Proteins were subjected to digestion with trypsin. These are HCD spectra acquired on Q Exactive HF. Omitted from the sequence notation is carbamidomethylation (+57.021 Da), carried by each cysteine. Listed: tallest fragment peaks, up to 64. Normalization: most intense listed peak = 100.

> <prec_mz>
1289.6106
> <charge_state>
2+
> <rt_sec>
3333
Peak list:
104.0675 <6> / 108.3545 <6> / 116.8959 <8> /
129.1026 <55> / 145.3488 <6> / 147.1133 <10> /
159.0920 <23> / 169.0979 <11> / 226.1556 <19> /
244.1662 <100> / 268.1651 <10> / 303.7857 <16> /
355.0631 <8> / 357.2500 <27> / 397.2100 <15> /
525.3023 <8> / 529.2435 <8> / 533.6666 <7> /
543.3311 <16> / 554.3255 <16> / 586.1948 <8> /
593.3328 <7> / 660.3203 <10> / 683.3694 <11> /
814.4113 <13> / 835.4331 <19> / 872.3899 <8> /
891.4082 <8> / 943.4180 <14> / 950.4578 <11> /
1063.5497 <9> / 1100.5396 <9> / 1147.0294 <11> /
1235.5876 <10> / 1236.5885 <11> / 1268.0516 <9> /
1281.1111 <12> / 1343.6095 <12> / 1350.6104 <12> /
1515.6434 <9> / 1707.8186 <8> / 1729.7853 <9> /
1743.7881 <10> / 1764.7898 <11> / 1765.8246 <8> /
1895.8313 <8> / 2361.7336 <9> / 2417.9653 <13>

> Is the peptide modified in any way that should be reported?
No, none.

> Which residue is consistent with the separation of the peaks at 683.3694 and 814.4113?
The observed gap, 131.0419, agrees with the residue mass of methionine (M), 131.0405.

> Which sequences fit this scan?
  ASKPAVEMGTQQDGDIDYEWLPK (confidence 0.99)

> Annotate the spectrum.
244.1662: y2 | 129.1026: y1-18 | 357.2500: y3 | 159.0920: Imm-W | 835.4331: y6 | 226.1556: y2-18 | 554.3255: b6 | 543.3311: y4 | 397.2100: int(PAVE) | 814.4113: b8 | 1350.6104: y11 | 1281.1111: precursor-17^2 | 1343.6095: b13 | 950.4578: y7 | 1236.5885: y10+i | 683.3694: b7 | 169.0979: int(PA) | 1764.7898: y15 | 268.1651: int(PAV) | 1743.7881: b17 | 147.1133: y1 | 1235.5876: y10 | 1100.5396: b11 | 1063.5497: y8 | 1895.8313: y16 | 1707.8186: y14 | 872.3899: b17^2

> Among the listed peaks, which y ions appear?
y1, y2, y3, y4, y6, y7, y8, y10, y11, y14, y15 and y16.

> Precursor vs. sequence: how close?
Computed m/z 1289.6101, giving +0.4 ppm error.

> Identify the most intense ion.
m/z 244.1662 is assigned as y2, that is, the last 2 residues (PK), charge 1+.